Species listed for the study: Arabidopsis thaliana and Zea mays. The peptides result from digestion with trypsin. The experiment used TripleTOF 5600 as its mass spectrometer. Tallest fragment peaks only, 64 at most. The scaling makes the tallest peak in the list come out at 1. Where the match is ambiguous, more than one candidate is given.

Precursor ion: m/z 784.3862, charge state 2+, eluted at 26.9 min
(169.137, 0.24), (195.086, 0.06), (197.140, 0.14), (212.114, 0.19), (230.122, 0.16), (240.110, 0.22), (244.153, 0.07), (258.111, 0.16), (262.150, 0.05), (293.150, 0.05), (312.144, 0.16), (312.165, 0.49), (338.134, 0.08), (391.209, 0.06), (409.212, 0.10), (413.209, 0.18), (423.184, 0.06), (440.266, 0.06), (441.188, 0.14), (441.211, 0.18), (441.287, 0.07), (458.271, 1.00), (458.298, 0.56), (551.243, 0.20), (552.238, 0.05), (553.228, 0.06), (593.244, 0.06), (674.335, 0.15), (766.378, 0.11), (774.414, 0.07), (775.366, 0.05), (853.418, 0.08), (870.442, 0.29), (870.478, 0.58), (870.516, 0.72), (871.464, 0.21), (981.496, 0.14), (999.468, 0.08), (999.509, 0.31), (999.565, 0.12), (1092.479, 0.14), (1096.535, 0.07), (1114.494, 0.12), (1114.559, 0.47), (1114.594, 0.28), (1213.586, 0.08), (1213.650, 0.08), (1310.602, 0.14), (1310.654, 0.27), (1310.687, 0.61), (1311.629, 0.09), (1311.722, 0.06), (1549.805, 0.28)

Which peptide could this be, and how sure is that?
QEPVDEPVTDPVSR, probability 0.99

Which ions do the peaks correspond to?
y2 262.150, y4 458.271, y6 674.335, y8 870.478, y9 999.509, y10 1114.559, y11 1213.586, y12 1310.654, b2 258.111, y4-H2O 440.266, y8-NH3 853.418, y9-H2O 981.496, y10-H2O 1096.535, b3-NH3 338.134, b5-H2O 551.243, b5-NH3 552.238, b10-H2O 1092.479, a2 230.122, prec-H2O^2 775.366, int(PVTD) 413.209

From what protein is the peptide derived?
V-type proton ATPase subunit a (LOC100381766, A0A1D6JW69, Zea mays), residues 221 to 234; it is shared, with other genes numbering 1.